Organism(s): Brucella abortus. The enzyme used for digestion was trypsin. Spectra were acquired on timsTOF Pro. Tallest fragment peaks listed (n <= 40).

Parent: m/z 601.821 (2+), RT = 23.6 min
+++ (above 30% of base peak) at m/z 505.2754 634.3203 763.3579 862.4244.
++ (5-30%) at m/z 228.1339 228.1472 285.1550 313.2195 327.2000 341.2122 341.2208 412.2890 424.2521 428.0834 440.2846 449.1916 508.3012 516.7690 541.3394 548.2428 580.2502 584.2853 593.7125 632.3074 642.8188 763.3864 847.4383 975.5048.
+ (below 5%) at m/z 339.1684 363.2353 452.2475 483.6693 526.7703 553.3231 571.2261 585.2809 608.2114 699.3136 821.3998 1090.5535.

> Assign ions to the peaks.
{"505.2754": "y5", "634.3203": "y6", "763.3579": "y7", "862.4244": "y8", "975.5048": "y9", "516.7690": "y10++", "228.1339": "b3", "341.2208": "b4", "440.2846": "b5", "412.2890": "a5", "327.2000": "int GGLV"}

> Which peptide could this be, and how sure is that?
LGGLVEEGSVSR
ID confidence: secure
Lower-ranked matches: none

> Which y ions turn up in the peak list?
y5, y6, y7, y8, y9 and y10.

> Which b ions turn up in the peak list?
b3, b4 and b5.